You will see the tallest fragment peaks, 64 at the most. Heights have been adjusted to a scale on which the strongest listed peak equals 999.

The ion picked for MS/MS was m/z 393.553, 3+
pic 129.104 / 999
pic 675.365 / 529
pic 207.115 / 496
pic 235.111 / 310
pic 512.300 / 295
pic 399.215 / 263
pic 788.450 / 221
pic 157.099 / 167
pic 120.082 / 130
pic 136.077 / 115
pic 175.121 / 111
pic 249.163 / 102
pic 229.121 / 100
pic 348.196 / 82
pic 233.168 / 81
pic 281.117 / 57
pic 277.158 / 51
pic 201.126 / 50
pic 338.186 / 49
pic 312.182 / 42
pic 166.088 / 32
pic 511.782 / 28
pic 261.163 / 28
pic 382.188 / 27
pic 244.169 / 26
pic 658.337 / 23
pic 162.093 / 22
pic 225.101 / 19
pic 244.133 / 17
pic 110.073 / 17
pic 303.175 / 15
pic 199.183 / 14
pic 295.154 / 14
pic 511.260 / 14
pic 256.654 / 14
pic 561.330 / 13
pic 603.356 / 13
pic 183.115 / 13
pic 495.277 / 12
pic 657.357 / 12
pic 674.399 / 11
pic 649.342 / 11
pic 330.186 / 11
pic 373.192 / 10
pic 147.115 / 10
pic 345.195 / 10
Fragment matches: 175.121 -> y1, 312.182 -> y2, 399.215 -> y3, 512.300 -> y4, 256.654 -> y4^2+, 675.365 -> y5, 338.186 -> y5^2+, 788.450 -> y6, 511.782 -> y8^2+, 157.099 -> b2, 244.133 -> b3, 295.154 -> y2-NH3, 382.188 -> y3-NH3, 495.277 -> y4-NH3, 657.357 -> y5-H2O, 658.337 -> y5-NH3, 373.192 -> b4-H2O, 649.342 -> b6-H2O, 129.104 -> a2, 183.115 -> IS-H2O internal, 201.126 -> IS internal, 207.115 -> SF-CO internal, 225.101 -> SH internal, 233.168 -> FI-CO internal, 235.111 -> SF internal, 249.163 -> IY-CO internal, 261.163 -> FI internal, 277.158 -> IY internal, 330.186 -> SFI-H2O internal, 348.196 -> SFI internal, 511.260 -> SFIY internal, 110.073 -> immonium H, 120.082 -> immonium F, 136.077 -> immonium Y
Candidates:
* GVSFIYISHR (prob. 0.99)
Modifications: none | Monoisotopic mass: 1177.6244 Da | Cleavages seen: 8 of 9 | Neutral mass: 1177.637 Da

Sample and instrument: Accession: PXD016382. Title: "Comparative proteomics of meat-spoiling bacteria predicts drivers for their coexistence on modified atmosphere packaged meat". The sample: material: bacterial cells; medium: meat simulation medium; time: exponential growth phase. For digestion, trypsin was used. For these measurements the instrument was Q Exactive HF-X and fragmentation was done by HCD.